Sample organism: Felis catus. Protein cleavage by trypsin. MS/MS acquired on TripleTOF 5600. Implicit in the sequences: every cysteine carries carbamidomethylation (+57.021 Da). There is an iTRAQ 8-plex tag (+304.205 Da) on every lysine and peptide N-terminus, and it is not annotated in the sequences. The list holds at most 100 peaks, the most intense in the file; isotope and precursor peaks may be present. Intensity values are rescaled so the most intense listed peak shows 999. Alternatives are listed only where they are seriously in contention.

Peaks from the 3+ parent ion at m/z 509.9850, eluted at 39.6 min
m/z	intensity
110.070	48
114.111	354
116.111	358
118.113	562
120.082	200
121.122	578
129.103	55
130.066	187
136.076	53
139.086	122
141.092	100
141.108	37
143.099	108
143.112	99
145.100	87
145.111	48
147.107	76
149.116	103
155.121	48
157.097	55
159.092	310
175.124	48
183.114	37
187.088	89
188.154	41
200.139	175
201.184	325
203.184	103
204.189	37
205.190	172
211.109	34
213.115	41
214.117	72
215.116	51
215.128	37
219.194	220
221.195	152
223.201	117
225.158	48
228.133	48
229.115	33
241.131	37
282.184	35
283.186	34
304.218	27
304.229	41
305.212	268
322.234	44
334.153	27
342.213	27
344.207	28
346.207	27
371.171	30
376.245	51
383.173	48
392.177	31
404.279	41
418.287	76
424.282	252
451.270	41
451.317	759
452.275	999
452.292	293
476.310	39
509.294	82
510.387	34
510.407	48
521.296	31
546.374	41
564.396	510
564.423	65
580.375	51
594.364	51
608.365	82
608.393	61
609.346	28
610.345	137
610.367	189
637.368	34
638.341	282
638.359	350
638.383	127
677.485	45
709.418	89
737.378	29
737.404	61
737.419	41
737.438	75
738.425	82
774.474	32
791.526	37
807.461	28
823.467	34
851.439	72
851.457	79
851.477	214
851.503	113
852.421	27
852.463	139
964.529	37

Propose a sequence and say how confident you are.
FWVNILK [99%]

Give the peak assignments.
114.111,reporter
116.111,reporter
118.113,reporter
121.122,reporter
159.092,imm(W)
305.212,cleaved tag
424.282,a1
451.317,y1
452.275,b1
564.396,y2
610.367,a2
638.359,b2
677.485,y3
709.418,a3
737.438,b3
791.526,y4
851.477,b4

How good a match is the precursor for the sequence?
Compared with the calculated m/z (509.9884), the error amounts to -6.7 ppm.